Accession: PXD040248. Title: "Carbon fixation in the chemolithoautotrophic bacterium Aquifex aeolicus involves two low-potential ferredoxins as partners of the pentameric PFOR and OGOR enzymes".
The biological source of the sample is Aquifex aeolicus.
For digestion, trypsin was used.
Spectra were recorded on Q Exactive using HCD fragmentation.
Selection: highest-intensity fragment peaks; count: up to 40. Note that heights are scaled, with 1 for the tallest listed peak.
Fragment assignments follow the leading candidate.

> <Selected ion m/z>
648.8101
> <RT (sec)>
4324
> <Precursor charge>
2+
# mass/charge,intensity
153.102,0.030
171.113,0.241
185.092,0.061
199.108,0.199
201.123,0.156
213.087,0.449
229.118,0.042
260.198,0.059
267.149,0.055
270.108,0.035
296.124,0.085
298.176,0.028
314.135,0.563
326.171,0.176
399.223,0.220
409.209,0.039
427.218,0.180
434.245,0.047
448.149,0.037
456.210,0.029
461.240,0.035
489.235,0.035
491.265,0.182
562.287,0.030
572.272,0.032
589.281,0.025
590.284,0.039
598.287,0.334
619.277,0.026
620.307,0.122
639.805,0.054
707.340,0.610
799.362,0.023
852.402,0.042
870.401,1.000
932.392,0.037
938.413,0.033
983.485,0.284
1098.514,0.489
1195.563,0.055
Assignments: 171.113 a_2; 185.092 internal-PD-CO; 199.108 b_2; 201.123 internal-DI-CO; 213.087 internal-PD; 229.118 internal-DI; 260.198 y_2; 296.124 b_3-H2O; 314.135 b_3; 326.171 internal-PDI; 399.223 a_4; 409.209 b_4-H2O; 427.218 b_4; 434.245 y_3; 448.149 internal-SEGC[Propionamide]; 489.235 internal-PDIY; 491.265 y_4; 562.287 a_5; 572.272 b_5-H2O; 589.281 y_10-H2O++; 590.284 b_5; 598.287 y_10++; 620.307 y_5; 639.805 prec-H2O++; 707.340 y_6; 870.401 y_7; 983.485 y_8; 1098.514 y_9; 1195.563 y_10
Peptide call: TPDIYSEGC[Propionamide]IK [probable, 90%]
Modifications: propionamide on C9
Elemental formula: C56H89N13O20S
Calculated monoisotopic mass: 1295.6068 Da
Mass error: -0.9 ppm
Explained intensity: 94%
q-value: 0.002
Protein's organism: Aquifex aeolicus
Stretches of unproven order: I10-K11